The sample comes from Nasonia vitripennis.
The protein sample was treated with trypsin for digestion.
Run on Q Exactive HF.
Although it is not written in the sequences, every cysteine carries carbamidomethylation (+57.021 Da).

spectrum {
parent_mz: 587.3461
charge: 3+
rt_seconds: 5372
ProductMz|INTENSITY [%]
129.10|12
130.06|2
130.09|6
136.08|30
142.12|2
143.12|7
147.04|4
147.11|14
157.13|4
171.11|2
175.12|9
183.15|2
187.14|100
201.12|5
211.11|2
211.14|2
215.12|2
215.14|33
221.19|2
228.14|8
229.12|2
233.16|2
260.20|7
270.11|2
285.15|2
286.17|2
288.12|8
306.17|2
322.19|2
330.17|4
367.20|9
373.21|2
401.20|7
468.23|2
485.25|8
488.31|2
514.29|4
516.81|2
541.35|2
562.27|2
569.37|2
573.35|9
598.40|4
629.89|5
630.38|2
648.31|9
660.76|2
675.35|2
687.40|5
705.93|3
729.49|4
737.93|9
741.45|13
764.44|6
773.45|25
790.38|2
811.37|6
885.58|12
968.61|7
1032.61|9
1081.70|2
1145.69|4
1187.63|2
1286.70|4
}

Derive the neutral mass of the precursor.
In daltons, 1759.016, from (m/z − 1.00728) × 3.

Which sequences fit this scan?
TLATDLLM(+15.99)GVLKEVIK
Conf.: 99%
Not ruled out: none close

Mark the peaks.
- y1-H2O, 129.10
- y1-NH3, 130.09
- y1, 147.11
- a2, 187.14
- internal DL-CO, 201.12
- b2, 215.14
- internal DL, 229.12
- y2, 260.20
- internal ATD-H2O, 270.11
- b3, 286.17
- internal ATD, 288.12
- internal TDL, 330.17
- internal LATD, 401.20
- y4, 488.31
- y9++, 516.81
- y10-CH4SO++, 541.35
- y10++, 573.35
- y5-H2O, 598.40
- y11++, 629.89
- y12++, 687.40
- y13-CH4SO++, 705.93
- y6, 729.49
- y13++, 737.93
- y14-CH4SO++, 741.45
- y14-H2O++, 764.44
- y14++, 773.45
- y8, 885.58
- y9-CH4SO, 968.61
- y9, 1032.61
- y10-CH4SO, 1081.70
- y10, 1145.69